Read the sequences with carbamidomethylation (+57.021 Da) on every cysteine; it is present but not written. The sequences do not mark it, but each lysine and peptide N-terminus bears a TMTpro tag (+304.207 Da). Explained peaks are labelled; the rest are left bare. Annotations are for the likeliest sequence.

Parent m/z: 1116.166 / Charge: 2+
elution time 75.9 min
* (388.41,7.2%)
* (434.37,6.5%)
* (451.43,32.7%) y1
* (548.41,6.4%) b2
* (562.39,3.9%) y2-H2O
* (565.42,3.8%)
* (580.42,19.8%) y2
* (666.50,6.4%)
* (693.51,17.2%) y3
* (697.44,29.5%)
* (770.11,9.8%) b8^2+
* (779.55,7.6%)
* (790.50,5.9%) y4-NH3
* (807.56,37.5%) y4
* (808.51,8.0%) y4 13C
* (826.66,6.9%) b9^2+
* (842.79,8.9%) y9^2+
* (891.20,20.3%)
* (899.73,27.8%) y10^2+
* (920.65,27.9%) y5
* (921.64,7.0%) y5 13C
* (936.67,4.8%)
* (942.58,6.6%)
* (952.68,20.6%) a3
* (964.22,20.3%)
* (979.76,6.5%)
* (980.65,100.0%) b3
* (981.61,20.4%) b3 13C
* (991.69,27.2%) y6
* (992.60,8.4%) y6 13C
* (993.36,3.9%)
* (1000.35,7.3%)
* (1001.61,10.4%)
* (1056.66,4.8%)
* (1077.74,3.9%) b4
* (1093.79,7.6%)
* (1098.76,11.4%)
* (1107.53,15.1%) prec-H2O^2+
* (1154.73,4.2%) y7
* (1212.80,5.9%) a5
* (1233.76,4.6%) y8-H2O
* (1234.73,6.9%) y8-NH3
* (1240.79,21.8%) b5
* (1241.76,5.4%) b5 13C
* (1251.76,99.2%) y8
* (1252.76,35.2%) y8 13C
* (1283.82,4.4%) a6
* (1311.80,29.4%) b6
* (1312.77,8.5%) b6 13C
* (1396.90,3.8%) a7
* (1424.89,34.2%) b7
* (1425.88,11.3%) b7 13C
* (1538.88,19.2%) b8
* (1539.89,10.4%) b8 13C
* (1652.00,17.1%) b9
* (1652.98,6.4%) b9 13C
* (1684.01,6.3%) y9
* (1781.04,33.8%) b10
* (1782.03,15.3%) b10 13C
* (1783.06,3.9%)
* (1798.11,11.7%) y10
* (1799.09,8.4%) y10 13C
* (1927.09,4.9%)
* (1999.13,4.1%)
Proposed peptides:
1. ENKPYALNLEK (near certain)
Chemical formula: C83[13C]21H170N18[15N]6O28 | Monoisotopic mass: 2230.3143 Da | Backbone bonds with an ion: 10 of 10 | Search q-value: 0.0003 | Neutral mass: 2230.317 Da

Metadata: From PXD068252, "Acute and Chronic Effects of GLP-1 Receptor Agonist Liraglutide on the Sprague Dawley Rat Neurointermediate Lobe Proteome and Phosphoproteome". Taxonomy: Rattus norvegicus. The sample: material: neurointermediate lobe of pituitary; strain: Sprague Dawley; fraction: 12. Enzyme: trypsin. MS/MS on Orbitrap Fusion Lumos, fragmentation by CID. Low-resolution MS/MS; allow 0.5 m/z on fragment masses.